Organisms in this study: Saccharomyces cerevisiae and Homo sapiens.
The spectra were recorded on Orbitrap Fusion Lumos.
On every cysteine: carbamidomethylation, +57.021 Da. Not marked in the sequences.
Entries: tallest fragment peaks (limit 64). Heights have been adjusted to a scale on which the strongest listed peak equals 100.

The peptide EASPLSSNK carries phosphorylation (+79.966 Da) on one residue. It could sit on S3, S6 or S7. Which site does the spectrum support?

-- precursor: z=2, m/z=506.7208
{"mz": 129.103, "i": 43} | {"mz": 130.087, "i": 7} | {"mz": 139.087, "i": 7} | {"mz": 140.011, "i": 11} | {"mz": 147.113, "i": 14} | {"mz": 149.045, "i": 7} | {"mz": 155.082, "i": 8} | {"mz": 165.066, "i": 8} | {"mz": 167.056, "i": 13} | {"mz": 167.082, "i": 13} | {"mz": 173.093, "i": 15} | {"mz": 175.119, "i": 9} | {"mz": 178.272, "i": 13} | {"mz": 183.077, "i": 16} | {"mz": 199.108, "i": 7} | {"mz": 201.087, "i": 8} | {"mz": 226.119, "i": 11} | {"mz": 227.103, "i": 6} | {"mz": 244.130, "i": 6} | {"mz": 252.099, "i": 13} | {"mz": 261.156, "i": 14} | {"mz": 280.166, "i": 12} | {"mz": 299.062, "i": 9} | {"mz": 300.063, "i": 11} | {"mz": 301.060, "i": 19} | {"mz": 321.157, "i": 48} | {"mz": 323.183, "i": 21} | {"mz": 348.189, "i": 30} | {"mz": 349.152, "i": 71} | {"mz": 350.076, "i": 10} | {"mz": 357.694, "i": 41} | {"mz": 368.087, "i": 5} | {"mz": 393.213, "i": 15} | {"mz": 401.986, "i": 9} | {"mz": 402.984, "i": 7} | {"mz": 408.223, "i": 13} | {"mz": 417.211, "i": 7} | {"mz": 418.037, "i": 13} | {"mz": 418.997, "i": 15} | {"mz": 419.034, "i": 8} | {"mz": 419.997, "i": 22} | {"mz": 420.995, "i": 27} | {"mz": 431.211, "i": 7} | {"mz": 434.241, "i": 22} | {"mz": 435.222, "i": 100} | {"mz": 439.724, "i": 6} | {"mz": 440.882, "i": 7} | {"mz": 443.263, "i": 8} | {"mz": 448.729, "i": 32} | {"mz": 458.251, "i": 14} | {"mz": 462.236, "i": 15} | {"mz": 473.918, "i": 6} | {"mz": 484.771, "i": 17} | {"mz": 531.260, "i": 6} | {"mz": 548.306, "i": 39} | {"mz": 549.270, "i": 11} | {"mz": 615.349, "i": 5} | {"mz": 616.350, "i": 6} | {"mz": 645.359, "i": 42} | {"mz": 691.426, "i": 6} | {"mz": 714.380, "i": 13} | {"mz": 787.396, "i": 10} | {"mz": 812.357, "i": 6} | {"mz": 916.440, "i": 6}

The location is S3: EAS[Phospho]PLSSNK. There is a fit between y4 at 435.222, y5 at 548.306 and y6 at 645.359 and S3, and none between y4 at 435.222, y5 at 548.306 and y6 at 645.359 and S6. Compatible with y4 at 435.222, y5 at 548.306 and y6 at 645.359: S3. Not compatible: S7.

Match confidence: near certain, 99%
Fragment annotation: y4 435.222, y1-H2O 129.103, y6 645.359, y7-H3PO4^2 357.694, y5 548.306, y3 348.189, y6^2 323.183, b2-H2O 183.077, a2 173.093, y8-H3PO4^2 393.213, y1 147.113, y2 261.156, y7-H3PO4 714.380, b3-H2O 350.076, b2 201.087, y4-H2O 417.211, y1-NH3 130.087, y7 812.357, y2-NH3 244.130, b3 368.087